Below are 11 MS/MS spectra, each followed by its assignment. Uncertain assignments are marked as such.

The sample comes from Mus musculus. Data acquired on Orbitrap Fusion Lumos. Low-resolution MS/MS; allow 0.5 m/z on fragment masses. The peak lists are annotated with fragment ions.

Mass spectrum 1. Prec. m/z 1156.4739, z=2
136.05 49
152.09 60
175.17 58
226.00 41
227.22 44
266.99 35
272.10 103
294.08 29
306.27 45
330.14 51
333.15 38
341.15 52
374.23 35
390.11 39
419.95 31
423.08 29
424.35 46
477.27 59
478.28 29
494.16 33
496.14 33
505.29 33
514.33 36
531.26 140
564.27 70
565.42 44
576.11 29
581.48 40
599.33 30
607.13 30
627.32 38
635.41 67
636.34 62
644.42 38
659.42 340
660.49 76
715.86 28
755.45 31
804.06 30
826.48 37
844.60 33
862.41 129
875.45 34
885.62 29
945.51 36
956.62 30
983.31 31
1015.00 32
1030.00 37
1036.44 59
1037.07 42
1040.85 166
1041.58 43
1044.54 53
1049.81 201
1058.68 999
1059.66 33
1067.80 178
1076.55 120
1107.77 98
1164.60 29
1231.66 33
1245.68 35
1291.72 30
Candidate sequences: unassigned
Observed mass: 2310.933 Da

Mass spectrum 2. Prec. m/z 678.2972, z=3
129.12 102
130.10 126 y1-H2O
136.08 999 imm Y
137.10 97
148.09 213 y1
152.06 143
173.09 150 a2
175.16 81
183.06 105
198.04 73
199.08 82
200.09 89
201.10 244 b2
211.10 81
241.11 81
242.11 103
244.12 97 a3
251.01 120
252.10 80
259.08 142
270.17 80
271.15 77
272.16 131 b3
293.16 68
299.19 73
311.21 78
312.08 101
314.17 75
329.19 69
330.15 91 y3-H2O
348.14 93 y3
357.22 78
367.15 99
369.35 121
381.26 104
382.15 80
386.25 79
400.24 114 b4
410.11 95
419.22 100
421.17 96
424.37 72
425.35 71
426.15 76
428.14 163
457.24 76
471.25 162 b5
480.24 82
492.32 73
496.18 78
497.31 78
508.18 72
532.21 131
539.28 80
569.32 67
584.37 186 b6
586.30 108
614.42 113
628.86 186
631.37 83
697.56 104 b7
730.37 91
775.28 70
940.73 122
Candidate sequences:
1) AEAQALLQDYVS[Phospho]TQSAEE: 40%
2) AEAQALLQDYVSTQS[Phospho]AEE: 30%
3) AEAQALLQDYVST[Phospho]QSAEE: 30%
The doubt is over which residue is modified.
Observed mass: 2031.870 Da

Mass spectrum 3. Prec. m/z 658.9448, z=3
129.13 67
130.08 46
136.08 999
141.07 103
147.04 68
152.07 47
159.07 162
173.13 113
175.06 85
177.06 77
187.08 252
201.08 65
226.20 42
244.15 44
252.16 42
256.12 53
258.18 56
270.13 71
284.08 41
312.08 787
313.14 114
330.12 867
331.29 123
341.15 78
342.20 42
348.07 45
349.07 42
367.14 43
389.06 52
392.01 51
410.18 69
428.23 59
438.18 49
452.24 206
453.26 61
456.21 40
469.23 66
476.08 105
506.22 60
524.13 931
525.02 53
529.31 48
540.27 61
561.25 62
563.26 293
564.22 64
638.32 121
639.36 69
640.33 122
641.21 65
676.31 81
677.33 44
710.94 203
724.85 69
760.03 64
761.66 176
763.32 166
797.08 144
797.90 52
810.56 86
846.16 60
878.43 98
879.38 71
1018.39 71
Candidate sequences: none found
Observed mass: 1973.813 Da

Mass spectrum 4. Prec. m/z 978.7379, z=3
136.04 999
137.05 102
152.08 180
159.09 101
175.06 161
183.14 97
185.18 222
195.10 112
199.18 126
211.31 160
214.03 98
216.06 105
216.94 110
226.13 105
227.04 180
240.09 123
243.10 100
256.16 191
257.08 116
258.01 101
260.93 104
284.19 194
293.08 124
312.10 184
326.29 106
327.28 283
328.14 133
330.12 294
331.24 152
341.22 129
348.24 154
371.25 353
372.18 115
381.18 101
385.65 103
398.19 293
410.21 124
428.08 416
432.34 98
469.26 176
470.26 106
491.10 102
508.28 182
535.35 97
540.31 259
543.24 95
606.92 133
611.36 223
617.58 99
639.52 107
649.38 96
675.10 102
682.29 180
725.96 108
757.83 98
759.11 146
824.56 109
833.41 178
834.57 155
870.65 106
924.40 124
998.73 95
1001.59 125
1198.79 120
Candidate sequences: unassigned
Observed mass: 2933.192 Da

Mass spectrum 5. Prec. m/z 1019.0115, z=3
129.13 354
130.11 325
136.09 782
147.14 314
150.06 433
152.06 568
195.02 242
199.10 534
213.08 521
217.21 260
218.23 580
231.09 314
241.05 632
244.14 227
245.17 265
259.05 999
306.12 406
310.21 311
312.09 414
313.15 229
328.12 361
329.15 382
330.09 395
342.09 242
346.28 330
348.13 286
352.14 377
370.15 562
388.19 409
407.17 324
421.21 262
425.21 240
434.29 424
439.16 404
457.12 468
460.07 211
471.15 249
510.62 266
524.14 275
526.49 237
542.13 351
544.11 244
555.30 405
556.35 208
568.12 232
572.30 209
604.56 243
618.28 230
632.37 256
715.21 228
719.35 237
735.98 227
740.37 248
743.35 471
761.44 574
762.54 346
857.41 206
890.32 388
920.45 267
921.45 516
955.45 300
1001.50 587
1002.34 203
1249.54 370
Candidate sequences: none found
Observed mass: 3054.013 Da

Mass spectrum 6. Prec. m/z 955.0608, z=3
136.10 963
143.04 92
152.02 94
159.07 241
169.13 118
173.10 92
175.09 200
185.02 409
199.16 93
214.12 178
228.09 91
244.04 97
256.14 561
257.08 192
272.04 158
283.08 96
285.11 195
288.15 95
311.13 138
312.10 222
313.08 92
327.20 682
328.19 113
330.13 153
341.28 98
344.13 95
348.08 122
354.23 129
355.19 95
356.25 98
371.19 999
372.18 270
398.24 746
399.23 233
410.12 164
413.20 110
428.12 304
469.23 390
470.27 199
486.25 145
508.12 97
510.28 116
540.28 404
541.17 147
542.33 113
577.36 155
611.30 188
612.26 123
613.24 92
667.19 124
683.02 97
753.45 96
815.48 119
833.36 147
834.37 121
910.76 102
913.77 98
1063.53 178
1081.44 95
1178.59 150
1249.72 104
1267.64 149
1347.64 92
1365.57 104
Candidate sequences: unknown
Observed mass: 2862.161 Da

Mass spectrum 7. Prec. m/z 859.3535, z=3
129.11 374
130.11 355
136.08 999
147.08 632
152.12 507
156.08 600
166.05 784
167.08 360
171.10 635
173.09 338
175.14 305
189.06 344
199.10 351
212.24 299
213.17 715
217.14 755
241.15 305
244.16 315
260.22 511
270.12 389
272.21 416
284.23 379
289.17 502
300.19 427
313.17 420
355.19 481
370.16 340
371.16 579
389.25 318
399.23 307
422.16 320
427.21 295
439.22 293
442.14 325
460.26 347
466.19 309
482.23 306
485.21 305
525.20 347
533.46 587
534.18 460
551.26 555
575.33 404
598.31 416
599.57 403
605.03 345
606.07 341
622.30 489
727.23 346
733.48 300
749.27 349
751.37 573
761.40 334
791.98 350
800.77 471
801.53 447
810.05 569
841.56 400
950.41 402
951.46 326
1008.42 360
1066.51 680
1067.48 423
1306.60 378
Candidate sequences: no confident match
Observed mass: 2575.039 Da

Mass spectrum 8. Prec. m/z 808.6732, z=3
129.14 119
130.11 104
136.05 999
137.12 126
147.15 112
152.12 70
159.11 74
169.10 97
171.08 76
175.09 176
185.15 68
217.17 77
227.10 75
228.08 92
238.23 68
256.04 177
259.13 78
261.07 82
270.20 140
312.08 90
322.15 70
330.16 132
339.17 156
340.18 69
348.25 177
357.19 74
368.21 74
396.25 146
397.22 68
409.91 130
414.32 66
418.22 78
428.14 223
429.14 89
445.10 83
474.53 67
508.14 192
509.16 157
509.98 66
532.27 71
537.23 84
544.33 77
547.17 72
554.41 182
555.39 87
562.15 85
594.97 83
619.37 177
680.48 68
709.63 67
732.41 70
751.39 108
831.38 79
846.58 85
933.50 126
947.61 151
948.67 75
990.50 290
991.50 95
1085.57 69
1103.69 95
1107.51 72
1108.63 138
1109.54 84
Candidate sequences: unassigned
Observed mass: 2422.998 Da

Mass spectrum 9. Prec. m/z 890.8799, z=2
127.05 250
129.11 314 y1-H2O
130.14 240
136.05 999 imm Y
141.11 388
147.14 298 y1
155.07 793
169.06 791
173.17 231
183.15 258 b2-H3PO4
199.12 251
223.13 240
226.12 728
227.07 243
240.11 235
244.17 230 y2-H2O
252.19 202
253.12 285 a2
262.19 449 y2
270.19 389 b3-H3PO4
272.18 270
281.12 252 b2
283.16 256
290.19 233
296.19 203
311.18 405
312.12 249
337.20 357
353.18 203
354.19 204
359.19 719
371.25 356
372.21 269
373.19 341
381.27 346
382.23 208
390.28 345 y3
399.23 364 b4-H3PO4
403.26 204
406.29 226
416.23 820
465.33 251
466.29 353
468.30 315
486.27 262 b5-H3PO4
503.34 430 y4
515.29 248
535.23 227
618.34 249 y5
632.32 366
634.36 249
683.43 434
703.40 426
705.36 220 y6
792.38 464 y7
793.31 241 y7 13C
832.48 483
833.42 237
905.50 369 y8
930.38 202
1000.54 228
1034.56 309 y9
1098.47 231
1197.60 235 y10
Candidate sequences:
1) S[Phospho]LSESYELSSDLQDK: 65%
2) SLS[Phospho]ESYELSSDLQDK: 25%
The doubt is over which residue is modified.
Observed mass: 1779.745 Da

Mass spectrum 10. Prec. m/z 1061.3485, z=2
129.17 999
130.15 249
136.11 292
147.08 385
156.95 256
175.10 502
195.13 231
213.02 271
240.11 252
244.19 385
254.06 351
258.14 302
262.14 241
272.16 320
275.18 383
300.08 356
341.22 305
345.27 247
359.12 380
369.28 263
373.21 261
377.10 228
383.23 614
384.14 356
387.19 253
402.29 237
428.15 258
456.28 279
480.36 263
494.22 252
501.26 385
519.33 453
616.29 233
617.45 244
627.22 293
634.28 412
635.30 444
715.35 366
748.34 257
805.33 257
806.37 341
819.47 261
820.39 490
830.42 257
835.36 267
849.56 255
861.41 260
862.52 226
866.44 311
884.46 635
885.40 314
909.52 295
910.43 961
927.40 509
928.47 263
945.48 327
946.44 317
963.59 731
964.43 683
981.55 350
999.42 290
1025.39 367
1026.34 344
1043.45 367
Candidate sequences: none found
Observed mass: 2120.682 Da

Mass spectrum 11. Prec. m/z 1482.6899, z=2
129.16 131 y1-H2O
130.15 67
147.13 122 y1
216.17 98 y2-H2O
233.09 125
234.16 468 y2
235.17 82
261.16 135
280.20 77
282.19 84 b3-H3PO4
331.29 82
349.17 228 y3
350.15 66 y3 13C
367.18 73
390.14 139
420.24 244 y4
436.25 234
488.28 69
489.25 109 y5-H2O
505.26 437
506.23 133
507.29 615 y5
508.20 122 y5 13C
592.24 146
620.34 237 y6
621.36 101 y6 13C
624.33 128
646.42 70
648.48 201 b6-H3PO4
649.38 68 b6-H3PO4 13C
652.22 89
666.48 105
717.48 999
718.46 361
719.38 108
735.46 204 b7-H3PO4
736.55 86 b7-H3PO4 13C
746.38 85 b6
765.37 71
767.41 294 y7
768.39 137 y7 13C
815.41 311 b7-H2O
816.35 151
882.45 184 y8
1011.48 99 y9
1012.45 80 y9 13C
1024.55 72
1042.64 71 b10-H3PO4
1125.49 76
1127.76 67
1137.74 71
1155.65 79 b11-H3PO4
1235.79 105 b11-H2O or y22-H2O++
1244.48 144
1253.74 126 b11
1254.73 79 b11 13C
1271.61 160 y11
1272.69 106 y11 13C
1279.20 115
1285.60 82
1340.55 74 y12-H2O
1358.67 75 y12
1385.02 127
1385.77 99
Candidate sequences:
1) VLS[Phospho]PLRSPPLLGS[Phospho]ESPYEDFLSADSK: 45%
2) VLS[Phospho]PLRSPPLLGSES[Phospho]PYEDFLSADSK: 30%
3) VLSPLRS[Phospho]PPLLGS[Phospho]ESPYEDFLSADSK: 10%
4) VLSPLRS[Phospho]PPLLGSES[Phospho]PYEDFLSADSK: 10%
The doubt is over which residue is modified.
Observed mass: 2963.365 Da